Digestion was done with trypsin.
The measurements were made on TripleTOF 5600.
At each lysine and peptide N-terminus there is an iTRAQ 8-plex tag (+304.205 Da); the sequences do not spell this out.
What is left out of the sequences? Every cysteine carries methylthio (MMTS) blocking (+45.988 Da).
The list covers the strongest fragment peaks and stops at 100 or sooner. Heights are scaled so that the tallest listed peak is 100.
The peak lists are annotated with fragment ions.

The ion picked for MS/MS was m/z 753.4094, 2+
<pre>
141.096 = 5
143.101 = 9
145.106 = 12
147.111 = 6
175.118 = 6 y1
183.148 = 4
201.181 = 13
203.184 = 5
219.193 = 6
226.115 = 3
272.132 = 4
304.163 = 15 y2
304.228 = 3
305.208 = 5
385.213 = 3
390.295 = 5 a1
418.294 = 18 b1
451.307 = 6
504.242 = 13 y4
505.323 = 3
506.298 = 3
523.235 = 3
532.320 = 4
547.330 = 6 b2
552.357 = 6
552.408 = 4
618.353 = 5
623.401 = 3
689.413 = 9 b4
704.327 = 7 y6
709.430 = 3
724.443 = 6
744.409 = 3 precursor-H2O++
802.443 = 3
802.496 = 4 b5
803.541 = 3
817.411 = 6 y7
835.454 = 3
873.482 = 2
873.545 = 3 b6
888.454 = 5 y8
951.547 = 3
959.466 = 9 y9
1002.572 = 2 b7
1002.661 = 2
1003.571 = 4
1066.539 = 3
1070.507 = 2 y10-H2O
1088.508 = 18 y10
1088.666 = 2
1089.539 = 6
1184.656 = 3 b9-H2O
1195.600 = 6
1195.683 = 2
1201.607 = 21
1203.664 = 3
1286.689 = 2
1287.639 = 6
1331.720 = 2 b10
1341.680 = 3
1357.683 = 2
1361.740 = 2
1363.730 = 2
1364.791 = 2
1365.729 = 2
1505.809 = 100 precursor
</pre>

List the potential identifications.
  LEAAIAEAEER - almost certain, 99%

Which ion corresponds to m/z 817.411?
The identity of the m/z 817.411 peak is y7: the last 7 residues (IAEAEER), charge 1+.